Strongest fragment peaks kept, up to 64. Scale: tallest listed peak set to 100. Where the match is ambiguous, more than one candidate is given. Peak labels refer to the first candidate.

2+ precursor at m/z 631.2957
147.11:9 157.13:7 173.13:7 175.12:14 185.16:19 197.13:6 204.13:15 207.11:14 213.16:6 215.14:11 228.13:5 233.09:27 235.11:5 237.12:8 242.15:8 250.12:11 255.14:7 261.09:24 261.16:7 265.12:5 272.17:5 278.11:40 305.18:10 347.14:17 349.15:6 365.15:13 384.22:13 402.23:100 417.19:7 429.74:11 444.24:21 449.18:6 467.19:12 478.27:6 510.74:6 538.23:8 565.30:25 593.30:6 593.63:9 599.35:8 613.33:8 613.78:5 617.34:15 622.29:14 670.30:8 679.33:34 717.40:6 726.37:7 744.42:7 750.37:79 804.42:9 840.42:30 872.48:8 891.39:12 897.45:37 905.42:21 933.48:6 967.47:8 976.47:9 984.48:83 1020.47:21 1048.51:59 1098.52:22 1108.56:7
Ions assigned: {"147.11": "y_1 +K", "204.13": "y_2 +G", "305.18": "y_3 +T", "402.23": "y_4 +P", "565.30": "y_5 +Y", "679.33": "y_6 +N", "750.37": "y_7 +A", "897.45": "y_8 +F", "984.48": "y_9 +S", "1098.52": "y_10 +N", "278.11": "b_2 +YN", "365.15": "b_3 +S", "384.22": "y_4-H2O", "261.09": "b_2-NH3", "347.14": "b_3-H2O", "250.12": "a_2", "622.29": "p-H2O^2+", "207.11": "int(SF-CO)", "235.11": "int(SF)", "349.15": "int(NSF)"}
Possible peptides: {"YNSFANYPTGK": "99%"}
Calculated monoisotopic mass: 1260.5775 Da
Precursor error: -0.5 ppm
Bonds covered: 10 of 10
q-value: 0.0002

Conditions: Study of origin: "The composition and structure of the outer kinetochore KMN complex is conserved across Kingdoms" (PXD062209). The sample under study is from Arabidopsis thaliana. Experimental condition: material: cell suspension culture; extract: GSrhino affinity purification, on-bead digest. The proteins were cleaved with trypsin. Measured on Q Exactive.